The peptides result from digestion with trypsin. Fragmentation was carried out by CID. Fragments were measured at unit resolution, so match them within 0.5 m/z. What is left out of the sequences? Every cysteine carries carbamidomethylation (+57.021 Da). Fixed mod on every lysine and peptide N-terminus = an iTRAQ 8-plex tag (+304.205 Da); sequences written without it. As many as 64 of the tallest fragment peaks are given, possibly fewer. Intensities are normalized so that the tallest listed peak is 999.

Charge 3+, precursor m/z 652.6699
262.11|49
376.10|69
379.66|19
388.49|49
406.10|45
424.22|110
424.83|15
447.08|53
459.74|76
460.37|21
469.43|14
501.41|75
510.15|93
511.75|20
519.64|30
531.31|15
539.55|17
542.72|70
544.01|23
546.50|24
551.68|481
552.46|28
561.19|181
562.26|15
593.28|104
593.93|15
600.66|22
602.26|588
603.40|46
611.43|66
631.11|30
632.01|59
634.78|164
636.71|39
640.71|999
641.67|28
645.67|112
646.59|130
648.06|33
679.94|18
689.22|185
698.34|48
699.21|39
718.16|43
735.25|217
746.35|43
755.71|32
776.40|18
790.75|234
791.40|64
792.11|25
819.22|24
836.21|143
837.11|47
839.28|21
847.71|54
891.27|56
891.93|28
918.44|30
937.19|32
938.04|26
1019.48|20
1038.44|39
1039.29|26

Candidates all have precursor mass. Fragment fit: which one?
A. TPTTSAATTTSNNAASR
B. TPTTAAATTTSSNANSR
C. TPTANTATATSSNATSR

B. Matched b and y fragment ions: 5 for A, 16 for B and 3 for C.

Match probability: 99%
Ions assigned: y2 at 262.11; y3 at 376.10; y4 at 447.08; y5 at 561.19; y7 at 735.25; y8 at 836.21; y10 at 1038.44; y10^2 at 519.64; b1 at 406.10; b5 at 776.40; b6^2 at 424.22; b7 at 918.44; b8 at 1019.48; b8^2 at 510.15; b12^2 at 698.34; b14^2 at 790.75; b9-H2O^2 at 551.68; b10-H2O^2 at 602.26; b11-H2O^2 at 645.67; b12-H2O^2 at 689.22; prec-H2O^3 at 646.59; y5+i at 562.26; y8+i at 837.11; y10+i at 1039.29